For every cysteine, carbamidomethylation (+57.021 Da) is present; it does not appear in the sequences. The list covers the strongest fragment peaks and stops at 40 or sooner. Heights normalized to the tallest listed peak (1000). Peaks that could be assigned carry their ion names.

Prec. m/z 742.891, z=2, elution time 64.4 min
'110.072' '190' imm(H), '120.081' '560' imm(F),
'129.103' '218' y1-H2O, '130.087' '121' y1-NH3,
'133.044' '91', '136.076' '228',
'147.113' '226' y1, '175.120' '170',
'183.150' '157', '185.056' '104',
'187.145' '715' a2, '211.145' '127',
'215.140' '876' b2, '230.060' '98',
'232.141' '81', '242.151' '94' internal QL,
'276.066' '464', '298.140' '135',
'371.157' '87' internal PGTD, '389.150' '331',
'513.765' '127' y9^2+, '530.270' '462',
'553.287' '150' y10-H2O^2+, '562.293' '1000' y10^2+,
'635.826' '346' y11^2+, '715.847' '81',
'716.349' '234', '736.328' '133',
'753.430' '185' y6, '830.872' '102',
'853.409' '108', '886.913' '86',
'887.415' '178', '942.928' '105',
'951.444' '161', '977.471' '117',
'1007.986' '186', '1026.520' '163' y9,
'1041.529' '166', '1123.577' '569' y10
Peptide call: TLFPGTDHIDQLK (90%)
Share of listed intensity explained: 58%
Bond coverage: 5 of 12
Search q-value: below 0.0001
Protein: Mitogen-activated protein kinase 14 (MAPK14, Q16539)
Protein positions: 221-233
Taxon: Homo sapiens

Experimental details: The analysed material came from Homo sapiens. Conditions of this sample: time: 3 h; method: label-free. For digestion, trypsin was used. Fragmentation was carried out by HCD.